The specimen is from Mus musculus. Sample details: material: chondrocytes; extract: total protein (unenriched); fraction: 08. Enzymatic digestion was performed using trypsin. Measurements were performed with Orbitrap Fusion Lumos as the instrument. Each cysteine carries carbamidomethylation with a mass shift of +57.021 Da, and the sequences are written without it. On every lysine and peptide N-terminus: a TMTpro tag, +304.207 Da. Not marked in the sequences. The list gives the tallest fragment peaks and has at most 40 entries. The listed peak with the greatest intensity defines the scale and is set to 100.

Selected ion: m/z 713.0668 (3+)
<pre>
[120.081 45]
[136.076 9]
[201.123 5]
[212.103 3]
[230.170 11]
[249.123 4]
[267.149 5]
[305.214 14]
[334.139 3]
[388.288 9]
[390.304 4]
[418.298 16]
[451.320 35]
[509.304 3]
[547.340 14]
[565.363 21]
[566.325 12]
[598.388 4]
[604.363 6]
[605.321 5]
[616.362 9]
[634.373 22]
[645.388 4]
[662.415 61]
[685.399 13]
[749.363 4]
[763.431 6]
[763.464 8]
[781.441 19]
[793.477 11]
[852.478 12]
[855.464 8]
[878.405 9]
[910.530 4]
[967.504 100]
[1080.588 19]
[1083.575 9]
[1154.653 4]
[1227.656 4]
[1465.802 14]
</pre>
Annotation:
967.504  b6
662.415  y3
120.081  F immonium
451.320  y1
634.373  b3
565.363  y2
1080.588  b7
781.441  b4
418.298  b1
547.340  b2
305.214  tag ion
852.478  b5
616.362  b3-H2O
763.464  y4
763.431  b4-H2O
390.304  a1
1227.656  b8
645.388  y3-NH3
249.123  int FT
910.530  y5
334.139  int FAD
212.103  int PN
Suggested sequence: LESFADIFFTPNK (confidence 99%)
Modifications: only the fixed ones
Monoisotopic mass: 2136.1752 Da
Mass error: +1.6 ppm
Intensity explained: 75%
Protein match: Proline-rich protein 14 (Prr14, Q7TPN9)
Taxon: Mus musculus
Measured neutral mass: 2136.179 Da